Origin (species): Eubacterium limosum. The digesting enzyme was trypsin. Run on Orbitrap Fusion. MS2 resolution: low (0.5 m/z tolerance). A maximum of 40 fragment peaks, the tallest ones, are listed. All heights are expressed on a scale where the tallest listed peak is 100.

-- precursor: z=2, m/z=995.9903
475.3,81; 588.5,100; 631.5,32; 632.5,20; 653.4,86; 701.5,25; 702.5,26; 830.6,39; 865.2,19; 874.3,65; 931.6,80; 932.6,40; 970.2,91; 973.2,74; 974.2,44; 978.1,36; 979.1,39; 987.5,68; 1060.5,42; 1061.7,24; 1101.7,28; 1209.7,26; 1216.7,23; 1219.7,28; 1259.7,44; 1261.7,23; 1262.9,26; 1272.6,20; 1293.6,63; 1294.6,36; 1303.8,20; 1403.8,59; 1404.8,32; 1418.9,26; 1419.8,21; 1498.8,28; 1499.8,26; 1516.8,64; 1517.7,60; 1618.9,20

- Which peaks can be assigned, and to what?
  y4 475.3, y5 +L 588.5, y6 +I 701.5, y7 +E 830.6, y8 +T 931.6, y10 +GL 1101.7, y11 +D 1216.7, y12 +S 1303.8, y13 +D 1418.9, y15 +AE 1618.9, y16^2 +Q 874.3, b10 1060.5, b13 +TEI 1403.8, b14 +L 1516.8, y16-H2O^2 865.2, b12-H2O 1272.6, b14-H2O 1498.8, y8 13C 932.6, b10 13C 1061.7, b13 13C 1404.8, y13 13C 1419.8, b14-H2O 13C 1499.8, b14 13C 1517.7

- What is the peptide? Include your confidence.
  MIQAEDSDGLTEILSNVR, 0.99